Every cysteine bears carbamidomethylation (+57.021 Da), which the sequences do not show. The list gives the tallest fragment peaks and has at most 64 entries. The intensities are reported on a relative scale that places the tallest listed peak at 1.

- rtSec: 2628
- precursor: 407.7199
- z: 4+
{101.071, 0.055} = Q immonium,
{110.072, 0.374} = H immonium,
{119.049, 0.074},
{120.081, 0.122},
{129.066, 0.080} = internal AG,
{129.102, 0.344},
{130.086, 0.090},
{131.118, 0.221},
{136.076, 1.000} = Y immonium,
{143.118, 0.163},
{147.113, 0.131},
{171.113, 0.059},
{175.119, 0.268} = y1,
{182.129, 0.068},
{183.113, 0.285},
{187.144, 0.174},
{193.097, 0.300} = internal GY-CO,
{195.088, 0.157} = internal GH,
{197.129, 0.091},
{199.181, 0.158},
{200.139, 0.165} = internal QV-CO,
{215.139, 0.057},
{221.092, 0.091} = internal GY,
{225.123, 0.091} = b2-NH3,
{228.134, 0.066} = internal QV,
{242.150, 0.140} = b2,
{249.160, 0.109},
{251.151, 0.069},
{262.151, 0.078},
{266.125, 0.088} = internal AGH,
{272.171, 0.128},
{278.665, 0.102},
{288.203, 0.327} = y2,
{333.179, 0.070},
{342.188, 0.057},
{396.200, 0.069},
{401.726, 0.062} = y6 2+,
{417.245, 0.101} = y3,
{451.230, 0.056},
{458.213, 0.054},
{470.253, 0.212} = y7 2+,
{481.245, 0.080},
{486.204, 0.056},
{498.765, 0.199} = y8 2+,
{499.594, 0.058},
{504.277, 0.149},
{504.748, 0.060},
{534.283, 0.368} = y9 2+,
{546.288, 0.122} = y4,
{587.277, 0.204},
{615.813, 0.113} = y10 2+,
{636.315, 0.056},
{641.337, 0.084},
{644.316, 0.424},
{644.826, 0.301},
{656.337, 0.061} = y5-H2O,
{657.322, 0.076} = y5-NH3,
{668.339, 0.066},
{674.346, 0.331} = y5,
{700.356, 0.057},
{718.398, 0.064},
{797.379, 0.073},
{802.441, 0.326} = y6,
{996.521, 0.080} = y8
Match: LQVGYAGHKQEELR, almost certain
Modified residues: none
Molecular formula: C71H114N22O22
Precursor error: +1.6 ppm
Share of listed intensity explained: 54%
Bond coverage: 11 of 13
Residues whose order the peaks leave open: L1-Q2, V3-G4

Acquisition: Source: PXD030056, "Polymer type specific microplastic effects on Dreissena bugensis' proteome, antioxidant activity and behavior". Derived from Dreissena rostriformis bugensis. Digestion: trypsin. Spectra were acquired on Q Exactive HF-X.